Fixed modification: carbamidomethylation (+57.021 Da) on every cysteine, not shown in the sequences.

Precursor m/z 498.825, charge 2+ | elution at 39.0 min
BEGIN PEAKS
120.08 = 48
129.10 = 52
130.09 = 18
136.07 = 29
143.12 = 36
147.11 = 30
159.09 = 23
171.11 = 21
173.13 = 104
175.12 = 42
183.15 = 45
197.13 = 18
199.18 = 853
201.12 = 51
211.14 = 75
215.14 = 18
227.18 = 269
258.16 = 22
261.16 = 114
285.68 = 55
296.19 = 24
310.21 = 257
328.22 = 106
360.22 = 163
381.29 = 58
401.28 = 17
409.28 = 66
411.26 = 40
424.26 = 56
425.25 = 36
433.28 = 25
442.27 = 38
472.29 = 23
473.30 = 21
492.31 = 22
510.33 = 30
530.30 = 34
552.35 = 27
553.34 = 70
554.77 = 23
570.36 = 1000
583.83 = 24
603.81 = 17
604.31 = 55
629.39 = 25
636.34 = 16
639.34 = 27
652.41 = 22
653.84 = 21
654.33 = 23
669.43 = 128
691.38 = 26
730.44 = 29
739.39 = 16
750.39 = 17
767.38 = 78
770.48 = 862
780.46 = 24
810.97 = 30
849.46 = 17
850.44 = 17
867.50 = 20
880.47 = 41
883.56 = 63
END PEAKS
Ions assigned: 147.11 -> y1 +K; 261.16 -> y2 +N; 360.22 -> y3 +V; 570.36 -> y5 +PI; 285.68 -> y5^2; 669.43 -> y6 +V; 770.48 -> y7 +T; 883.56 -> y8 +I; 227.18 -> b2 +LI; 328.22 -> b3 +T; 129.10 -> y1-H2O; 130.09 -> y1-NH3; 553.34 -> y5-NH3; 652.41 -> y6-NH3; 433.28 -> y8-H2O^2; 310.21 -> b3-H2O; 409.28 -> b4-H2O; 199.18 -> a2; 173.13 -> TV-CO internal; 183.15 -> PI-CO internal; 197.13 -> VP internal; 201.12 -> TV internal; 211.14 -> PI internal; 215.14 -> IT internal; 411.26 -> ITVP internal; 424.26 -> PIVN internal
Possible sequences: {"LITVPIVNK": "99%"}
Modifications: none
Molecular formula: C47H85N11O12
Intensity explained: 81%
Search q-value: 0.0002

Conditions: Protease for the digest: trypsin. Fragmentation was carried out by HCD, with LTQ Orbitrap Elite as the instrument.